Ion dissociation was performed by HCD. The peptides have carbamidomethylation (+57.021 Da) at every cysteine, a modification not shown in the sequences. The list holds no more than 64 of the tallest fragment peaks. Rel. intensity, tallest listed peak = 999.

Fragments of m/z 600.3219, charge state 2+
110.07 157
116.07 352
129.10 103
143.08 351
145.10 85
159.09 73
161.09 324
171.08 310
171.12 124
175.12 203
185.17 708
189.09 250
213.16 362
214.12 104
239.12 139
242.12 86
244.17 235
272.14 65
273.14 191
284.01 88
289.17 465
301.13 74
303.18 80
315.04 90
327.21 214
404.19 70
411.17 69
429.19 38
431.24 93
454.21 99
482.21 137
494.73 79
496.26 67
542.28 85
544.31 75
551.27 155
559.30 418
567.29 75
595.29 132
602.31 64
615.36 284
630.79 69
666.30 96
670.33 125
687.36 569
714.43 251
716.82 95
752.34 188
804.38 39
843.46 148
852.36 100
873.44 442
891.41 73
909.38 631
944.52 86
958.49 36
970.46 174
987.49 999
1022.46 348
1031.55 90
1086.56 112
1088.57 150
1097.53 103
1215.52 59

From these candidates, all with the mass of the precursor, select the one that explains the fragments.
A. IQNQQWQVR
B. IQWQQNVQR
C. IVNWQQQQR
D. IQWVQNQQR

Result: C, IVNWQQQQR. Per candidate, the matched b and y ions number 3 for A, 4 for B, 10 for C and 6 for D.

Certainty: 99%
Fragment ions:
175.12 → y1
303.18 → y2
431.24 → y3
559.30 → y4
687.36 → y5
873.44 → y6
987.49 → y7
1086.56 → y8
213.16 → b2
327.21 → b3
542.28 → y4-NH3
670.33 → y5-NH3
970.46 → y7-NH3
496.26 → b4-NH3
185.17 → a2
429.19 → int. NWQ
159.09 → imm W